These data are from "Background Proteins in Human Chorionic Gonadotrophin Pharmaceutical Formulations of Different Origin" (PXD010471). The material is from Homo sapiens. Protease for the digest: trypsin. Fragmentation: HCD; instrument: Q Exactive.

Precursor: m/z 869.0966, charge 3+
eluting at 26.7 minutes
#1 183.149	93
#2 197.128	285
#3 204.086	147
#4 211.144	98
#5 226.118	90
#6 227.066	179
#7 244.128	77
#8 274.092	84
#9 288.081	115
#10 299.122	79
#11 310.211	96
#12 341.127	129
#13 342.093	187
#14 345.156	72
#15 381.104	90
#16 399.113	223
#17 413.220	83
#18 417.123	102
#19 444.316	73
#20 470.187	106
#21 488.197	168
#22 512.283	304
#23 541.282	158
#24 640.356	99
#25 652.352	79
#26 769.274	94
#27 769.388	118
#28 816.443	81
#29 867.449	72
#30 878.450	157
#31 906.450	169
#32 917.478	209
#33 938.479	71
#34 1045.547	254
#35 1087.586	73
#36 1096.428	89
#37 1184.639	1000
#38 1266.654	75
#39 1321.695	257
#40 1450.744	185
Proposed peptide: EDDGVPVICQVEHPAVTGNLQTQR
Posterior probability: 90%
Close rivals: none
Theoretical neutral mass: 2604.2602 Da
Mass error: +3.0 ppm
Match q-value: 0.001
Protein's organism: Homo sapiens
Residues the ladder does not order: E1-G4, P6-V11, A15-V16, G18-R24
Peak labels:
1184.639,y11
197.128,int(VP)
1321.695,y12
1045.547,y19(2+)
399.113,b4-H2O
917.478,y8
342.093,b3-H2O
1450.744,y13
227.066,b2-H2O
541.282,int(PVICQ)
288.081,int(DDG)
417.123,b4
310.211,int(PVI)
413.220,int(PVIC)
816.443,y7
652.352,y12-H2O(2+)
1087.586,y10
345.156,int(ICQ)
938.479,y17-H2O(2+)